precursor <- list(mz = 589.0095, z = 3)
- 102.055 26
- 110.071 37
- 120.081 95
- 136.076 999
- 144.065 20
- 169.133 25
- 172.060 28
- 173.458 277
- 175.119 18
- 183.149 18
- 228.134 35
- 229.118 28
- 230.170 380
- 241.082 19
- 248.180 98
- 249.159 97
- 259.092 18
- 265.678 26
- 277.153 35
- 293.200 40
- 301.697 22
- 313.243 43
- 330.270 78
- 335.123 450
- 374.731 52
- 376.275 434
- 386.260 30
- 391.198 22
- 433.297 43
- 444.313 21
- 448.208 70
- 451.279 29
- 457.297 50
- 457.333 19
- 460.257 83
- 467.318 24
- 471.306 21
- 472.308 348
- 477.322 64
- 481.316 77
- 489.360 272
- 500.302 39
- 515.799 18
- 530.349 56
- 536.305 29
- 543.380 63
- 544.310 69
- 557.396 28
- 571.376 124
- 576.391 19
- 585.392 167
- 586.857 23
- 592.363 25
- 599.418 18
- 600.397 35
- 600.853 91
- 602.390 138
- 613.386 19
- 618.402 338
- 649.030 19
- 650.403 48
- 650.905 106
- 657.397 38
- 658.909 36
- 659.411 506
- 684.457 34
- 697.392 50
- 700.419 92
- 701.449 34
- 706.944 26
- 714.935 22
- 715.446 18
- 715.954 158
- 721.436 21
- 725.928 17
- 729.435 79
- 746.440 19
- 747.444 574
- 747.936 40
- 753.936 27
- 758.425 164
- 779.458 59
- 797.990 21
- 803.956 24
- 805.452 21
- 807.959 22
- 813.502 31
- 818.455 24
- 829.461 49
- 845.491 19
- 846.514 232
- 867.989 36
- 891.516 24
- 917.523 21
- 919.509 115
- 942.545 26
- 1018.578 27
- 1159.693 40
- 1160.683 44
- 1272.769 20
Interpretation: [TMT6plex]-NILTM[Oxidation]TVELEK[TMT6plex]
Probability correct: 80%
Not ruled out: [TMT6plex]-NILTM[Oxidation]TVEELK[TMT6plex] (confidence 15%)
Observed mass: 1764.007 Da
Fragment annotation, taking the likeliest candidate:
y4 747.444
y1 376.275
intact tag 230.170
y3 618.402
y5 846.514
b6 919.509
y4-H2O 729.435
b2 457.297
y3-H2O 600.397
b7 1018.578
immonium E 102.055
a6 891.516

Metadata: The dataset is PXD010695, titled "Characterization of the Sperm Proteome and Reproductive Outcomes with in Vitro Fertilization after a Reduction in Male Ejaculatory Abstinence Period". The sample comes from Homo sapiens. Experimental condition: material: sperm from semen; clinical group: normal. The protease here was trypsin. Fragment spectra were generated by HCD and measured on Orbitrap Fusion.